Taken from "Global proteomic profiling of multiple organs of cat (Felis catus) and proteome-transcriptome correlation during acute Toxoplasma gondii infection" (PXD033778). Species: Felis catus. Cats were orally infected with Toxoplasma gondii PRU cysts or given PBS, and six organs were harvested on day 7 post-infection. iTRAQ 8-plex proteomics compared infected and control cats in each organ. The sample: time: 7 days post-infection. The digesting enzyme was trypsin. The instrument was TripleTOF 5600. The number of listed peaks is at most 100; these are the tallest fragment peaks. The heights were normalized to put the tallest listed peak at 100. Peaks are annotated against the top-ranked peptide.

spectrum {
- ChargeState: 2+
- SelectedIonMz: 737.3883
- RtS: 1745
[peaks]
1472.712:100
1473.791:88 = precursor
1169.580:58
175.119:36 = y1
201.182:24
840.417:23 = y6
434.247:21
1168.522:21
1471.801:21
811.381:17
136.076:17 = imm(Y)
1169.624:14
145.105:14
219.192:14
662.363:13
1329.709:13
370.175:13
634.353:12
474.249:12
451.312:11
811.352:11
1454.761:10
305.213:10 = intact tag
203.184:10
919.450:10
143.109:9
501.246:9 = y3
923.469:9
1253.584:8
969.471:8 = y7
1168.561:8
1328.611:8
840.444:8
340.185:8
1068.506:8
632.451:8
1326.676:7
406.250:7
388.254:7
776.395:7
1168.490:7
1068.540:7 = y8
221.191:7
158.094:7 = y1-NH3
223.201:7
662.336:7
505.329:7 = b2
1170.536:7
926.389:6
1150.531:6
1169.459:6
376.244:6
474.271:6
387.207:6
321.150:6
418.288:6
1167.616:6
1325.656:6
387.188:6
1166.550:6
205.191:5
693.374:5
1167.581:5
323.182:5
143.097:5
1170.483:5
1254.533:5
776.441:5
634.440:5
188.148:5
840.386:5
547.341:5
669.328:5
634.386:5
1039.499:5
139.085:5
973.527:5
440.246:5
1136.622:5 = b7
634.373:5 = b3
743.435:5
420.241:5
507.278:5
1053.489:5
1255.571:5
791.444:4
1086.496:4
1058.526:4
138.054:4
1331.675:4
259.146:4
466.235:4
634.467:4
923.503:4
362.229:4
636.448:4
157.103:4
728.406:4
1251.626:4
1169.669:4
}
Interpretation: [+304.2054]-TVEPLEYYR
Confidence in the match: fairly confident, 90%
Alternative assignments: n/a
PTMs: an iTRAQ 8-plex tag on the N-terminus | Calculated monoisotopic mass: 1472.7818 Da | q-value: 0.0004 | Organism: Felis catus | Order not fixed by the main ion series: P4-E6